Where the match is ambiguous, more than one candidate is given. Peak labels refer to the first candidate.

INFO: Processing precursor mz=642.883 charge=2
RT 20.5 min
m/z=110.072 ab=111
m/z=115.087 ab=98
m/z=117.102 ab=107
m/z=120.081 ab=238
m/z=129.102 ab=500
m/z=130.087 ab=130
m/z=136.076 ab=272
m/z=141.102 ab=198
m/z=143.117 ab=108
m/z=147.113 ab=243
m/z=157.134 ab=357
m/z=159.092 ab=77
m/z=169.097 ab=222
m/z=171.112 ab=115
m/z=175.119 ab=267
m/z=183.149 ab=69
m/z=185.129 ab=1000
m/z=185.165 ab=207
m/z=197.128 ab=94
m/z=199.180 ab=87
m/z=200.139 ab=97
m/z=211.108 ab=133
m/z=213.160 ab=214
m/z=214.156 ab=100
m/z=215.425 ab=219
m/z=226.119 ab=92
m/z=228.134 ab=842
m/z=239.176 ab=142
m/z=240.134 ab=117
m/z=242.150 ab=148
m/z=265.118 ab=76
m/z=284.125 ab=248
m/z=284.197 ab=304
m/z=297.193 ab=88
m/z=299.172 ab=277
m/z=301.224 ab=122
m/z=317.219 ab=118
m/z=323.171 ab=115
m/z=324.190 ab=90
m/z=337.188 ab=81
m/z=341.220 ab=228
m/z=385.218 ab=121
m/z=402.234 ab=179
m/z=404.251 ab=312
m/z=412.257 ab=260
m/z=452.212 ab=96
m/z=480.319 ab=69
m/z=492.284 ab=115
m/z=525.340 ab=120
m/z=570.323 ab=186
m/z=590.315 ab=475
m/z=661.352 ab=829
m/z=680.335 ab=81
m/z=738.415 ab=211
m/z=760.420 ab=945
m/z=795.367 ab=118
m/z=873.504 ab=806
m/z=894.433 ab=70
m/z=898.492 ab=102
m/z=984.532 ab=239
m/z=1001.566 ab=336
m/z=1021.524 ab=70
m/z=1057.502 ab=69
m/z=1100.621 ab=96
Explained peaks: 185.129 b2; 760.420 y8; 228.134 internal VQ; 661.352 y7; 873.504 y9; 129.102 y1-H2O; 590.315 y6; 157.134 a2; 1001.566 y10; 404.251 y4; 284.197 b3; 299.172 internal AVQ; 412.257 b4; 147.113 y1; 984.532 y10-NH3; 341.220 internal VQL; 213.160 internal LV; 185.165 internal LV-CO; 242.150 internal QL; 130.087 y1-NH3; 525.340 b5; 317.219 y3; 492.284 y10-H2O^2; 171.112 internal AV; 143.117 internal AV-CO; 214.156 internal QL-CO; 200.139 internal VQ-CO
Proposed sequence: LAVQLVAGESGIK
Confidence: very strong
Close rivals: none found
Theoretical neutral mass: 1283.7449 Da; Cleavages seen: 9 of 12; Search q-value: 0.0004; Precursor neutral mass: 1283.751 Da

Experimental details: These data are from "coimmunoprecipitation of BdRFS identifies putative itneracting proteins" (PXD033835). The biological material was derived from Brachypodium distachyon. Sample details: material: leaf; health: healthy; extract: co-immunoprecipitation eluate, in-gel trypsin digest. Digestion protease: trypsin. The instrument was Q Exactive HF, and the fragmentation method was HCD.